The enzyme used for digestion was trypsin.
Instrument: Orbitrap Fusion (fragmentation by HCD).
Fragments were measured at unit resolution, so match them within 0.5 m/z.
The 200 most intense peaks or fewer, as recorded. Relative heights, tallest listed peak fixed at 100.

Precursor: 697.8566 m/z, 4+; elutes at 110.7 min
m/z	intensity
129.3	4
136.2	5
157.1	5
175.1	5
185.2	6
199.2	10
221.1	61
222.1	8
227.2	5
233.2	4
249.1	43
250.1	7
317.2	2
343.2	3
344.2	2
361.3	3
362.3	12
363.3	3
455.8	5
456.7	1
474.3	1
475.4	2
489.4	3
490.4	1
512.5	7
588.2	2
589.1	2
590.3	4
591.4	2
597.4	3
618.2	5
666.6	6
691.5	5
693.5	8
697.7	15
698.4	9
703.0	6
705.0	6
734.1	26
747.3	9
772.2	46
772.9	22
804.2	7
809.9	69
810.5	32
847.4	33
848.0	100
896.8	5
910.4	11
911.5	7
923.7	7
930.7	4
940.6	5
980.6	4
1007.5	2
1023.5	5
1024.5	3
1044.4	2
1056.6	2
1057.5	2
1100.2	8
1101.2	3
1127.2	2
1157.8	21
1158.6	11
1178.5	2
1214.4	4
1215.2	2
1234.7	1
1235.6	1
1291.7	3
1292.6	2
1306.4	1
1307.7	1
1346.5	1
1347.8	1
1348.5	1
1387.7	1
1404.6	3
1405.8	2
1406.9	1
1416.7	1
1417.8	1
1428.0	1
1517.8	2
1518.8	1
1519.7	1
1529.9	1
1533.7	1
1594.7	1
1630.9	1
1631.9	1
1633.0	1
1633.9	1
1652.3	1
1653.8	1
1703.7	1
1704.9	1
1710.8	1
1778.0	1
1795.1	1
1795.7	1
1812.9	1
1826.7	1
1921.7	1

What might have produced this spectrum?
#1 TFLLDSDYERIELGLLYEEKGER, 0.99

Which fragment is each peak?
136.2 imm. Y, 157.1 y1-H2O, 175.1 y1, 221.1 a2, 249.1 b2, 343.2 y3-H2O, 361.3 y3, 362.3 b3, 363.3 b3 M+1, 455.8 y7++, 489.4 y4, 490.4 y4 M+1, 512.5 y8++, 590.3 b5, 597.4 y10++, 618.2 y5, 666.6 y16+++, 693.5 precursor-H2O++++, 705.0 y17+++, 734.1 y18+++, 747.3 y6, 772.2 y19+++, 809.9 y20+++, 847.4 y21+++, 910.4 y7, 911.5 y7 M+1, 1023.5 y8, 1024.5 y8 M+1, 1100.2 y18++, 1157.8 y19++, 1214.4 y20++